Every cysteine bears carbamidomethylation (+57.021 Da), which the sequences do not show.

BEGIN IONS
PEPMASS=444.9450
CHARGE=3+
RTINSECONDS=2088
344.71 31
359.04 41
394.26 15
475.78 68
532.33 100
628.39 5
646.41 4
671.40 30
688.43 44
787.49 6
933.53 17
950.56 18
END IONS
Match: AVVIYVPFRLR - 90%
Modifications: none
Mass error: +4.0 ppm
Intensity explained: 87%
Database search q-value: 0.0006
Measured neutral mass: 1331.813 Da
Fragment annotation: 344.71 y5++ | 394.26 y6++ | 475.78 y7++ | 532.33 y8++ | 671.40 y5-NH3+ | 688.43 y5+ | 787.49 y6+ | 933.53 y7-NH3+ | 950.56 y7+

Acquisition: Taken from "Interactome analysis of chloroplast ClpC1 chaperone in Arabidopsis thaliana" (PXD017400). Species sampled: Arabidopsis thaliana. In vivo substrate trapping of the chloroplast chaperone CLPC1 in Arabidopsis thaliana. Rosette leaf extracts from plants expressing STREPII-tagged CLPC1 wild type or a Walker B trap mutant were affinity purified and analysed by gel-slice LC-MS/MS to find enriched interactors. Experimental condition: material: rosette leaf, StrepTactin affinity eluate. Proteolysis: trypsin. The instrument was Q Exactive.